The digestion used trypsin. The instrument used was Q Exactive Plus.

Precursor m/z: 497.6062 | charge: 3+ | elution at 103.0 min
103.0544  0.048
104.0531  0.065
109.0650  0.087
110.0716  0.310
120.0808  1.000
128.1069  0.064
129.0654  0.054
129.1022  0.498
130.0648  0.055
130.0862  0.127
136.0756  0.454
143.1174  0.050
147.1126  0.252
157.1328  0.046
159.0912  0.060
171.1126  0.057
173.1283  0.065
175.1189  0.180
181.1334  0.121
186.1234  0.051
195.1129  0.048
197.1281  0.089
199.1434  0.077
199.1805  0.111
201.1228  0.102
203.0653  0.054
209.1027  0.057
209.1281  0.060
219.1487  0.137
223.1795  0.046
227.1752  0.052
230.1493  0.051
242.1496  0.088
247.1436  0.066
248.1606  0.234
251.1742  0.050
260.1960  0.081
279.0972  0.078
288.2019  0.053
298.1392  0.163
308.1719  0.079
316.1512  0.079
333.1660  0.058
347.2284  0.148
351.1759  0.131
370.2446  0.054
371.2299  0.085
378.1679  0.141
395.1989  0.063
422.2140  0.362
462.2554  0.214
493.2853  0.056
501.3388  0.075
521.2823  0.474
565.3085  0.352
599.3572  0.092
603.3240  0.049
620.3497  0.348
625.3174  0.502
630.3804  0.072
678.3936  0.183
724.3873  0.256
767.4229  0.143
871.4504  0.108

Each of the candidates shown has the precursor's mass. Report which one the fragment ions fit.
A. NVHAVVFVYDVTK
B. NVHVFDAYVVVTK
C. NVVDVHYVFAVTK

A
Count the b and y ions that match: 12 for A, 5 for B and 3 for C.

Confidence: 99%
Labelled peaks:
| m/z | ion |
|---|---|
| 147.1126 | y1 +K |
| 248.1606 | y2 +T |
| 347.2284 | y3 +V |
| 462.2554 | y4 +D |
| 625.3174 | y5 +Y |
| 724.3873 | y6 +V |
| 871.4504 | y7 +F |
| 351.1759 | b3 +NVH |
| 422.2140 | b4 +A |
| 521.2823 | b5 +V |
| 620.3497 | b6 +V |
| 767.4229 | b7 +F |
| 129.1022 | y1-H2O |
| 130.0862 | y1-NH3 |
| 230.1493 | y2-H2O |
| 333.1660 | b3-H2O |
| 603.3240 | b6-NH3 |
| 186.1234 | a2 |
| 493.2853 | a5 |
| 143.1174 | AV-CO internal |
| 171.1126 | AV internal |
| 173.1283 | VT-CO internal |
| 199.1434 | VV internal |
| 201.1228 | VT internal |
| 209.1027 | HA internal |
| 219.1487 | VF-CO internal |
| 247.1436 | VF internal |
| 279.0972 | YD internal |
| 298.1392 | DVT-H2O internal |
| 308.1719 | VHA internal |
| 316.1512 | DVT internal |
| 378.1679 | VYD internal |
| 110.0716 | imm(H) |
| 120.0808 | imm(F) |
| 136.0756 | imm(Y) |